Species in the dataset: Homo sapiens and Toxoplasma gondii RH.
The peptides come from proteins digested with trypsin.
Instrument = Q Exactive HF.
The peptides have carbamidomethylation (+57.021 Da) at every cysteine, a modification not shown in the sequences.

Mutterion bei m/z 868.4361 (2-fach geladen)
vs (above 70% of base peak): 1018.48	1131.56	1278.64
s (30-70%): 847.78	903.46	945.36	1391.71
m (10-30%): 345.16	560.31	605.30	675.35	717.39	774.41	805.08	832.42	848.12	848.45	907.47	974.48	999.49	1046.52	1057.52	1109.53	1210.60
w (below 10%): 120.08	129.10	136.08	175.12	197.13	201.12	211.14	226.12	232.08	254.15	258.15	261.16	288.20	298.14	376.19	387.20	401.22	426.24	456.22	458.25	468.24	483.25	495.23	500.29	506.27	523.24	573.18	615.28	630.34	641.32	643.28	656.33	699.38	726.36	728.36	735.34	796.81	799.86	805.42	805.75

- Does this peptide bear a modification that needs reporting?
  No modifications to list.

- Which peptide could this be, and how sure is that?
  - ACILFIDEVDAIGGSR (high)

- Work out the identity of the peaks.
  {"imm. F": 120.08, "y1": 175.12, "b2": 232.08, "int. LF": 261.16, "b3": 345.16, "y4": 376.19, "int. CIL": 387.20, "b4": 458.25, "y6": 560.31, "b5": 605.30, "y7": 675.35, "y8": 774.41, "y9": 903.46, "y10": 1018.48, "y11": 1131.56, "y12": 1278.64, "y13": 1391.71}